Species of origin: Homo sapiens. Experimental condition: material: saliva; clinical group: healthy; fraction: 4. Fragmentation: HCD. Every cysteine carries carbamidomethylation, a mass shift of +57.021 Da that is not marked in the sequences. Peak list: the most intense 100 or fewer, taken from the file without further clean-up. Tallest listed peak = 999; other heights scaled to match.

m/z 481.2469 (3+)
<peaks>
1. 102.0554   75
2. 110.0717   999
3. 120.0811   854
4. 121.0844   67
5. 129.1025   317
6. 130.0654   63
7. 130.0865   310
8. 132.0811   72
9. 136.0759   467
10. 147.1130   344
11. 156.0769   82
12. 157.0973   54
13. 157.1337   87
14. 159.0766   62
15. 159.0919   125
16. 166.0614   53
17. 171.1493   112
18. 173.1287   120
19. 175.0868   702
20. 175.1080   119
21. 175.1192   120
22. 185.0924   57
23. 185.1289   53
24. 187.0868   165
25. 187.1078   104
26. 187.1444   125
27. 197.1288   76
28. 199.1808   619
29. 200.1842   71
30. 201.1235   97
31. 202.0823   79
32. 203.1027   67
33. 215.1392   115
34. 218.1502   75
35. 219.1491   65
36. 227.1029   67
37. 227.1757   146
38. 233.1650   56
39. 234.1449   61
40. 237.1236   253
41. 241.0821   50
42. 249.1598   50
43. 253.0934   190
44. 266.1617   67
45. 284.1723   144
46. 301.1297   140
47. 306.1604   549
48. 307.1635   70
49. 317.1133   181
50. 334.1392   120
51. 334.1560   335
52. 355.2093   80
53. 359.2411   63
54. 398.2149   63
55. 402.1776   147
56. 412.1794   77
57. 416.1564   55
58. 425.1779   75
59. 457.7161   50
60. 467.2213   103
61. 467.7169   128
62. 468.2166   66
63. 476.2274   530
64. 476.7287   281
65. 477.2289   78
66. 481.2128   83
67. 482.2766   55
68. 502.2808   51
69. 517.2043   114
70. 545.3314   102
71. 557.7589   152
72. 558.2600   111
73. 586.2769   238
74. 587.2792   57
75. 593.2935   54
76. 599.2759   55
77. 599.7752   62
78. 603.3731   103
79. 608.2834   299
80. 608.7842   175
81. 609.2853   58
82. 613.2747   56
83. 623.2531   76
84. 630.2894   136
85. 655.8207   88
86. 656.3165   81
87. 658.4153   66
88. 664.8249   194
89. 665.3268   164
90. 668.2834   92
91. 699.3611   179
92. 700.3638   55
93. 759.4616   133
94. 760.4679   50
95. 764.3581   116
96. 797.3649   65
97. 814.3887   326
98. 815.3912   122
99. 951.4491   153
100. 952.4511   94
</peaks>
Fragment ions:
- y1 +K, 147.1130
- y2 +H, 284.1723
- y3 +N, 398.2149
- y5 +GM, 586.2769
- y6 +I, 699.3611
- y7 +D, 814.3887
- y8 +H, 951.4491
- y8 2+, 476.2274
- y9 2+ +Y, 557.7589
- y10 2+ +T, 608.2834
- y11 2+ +L, 664.8249
- b2 +IL, 227.1757
- y1-H2O, 129.1025
- y1-NH3, 130.0865
- y2-H2O, 266.1617
- y7-NH3, 797.3649
- y8-H2O 2+, 467.2213
- y8-NH3 2+, 467.7169
- y10-H2O 2+, 599.2759
- y10-NH3 2+, 599.7752
- y11-H2O 2+, 655.8207
- a2, 199.1808
- int LT-CO, 187.1444
- int LT-H2O, 197.1288
- int LT, 215.1392
- int HD, 253.0934
- int YH, 301.1297
- int TYH, 402.1776
- int YHD, 416.1564
- int TYHD, 517.2043
- H immonium, 110.0717
- Y immonium, 136.0759
- a2 M+1, 200.1842
- y8-NH3 2+ M+1, 468.2166
- y8 2+ M+1, 476.7287
- y8 2+ M+2, 477.2289
- y9 2+ M+1, 558.2600
- y5 M+1, 587.2792
- y10 2+ M+1, 608.7842
- y10 2+ M+2, 609.2853
- y11-H2O 2+ M+1, 656.3165
- y11 2+ M+1, 665.3268
- y6 M+1, 700.3638
- y7 M+1, 815.3912
- y8 M+1, 952.4511
Plausible peptides:
- ILTYHDIGMNHK (99%)
Formula: C64H100N18O18S
Backbone bonds with an ion: 10 of 11
Protein match: Protein NDRG1 (NDRG1, Q92597)
Protein's organism: Homo sapiens
Order taken from the database: G8-M9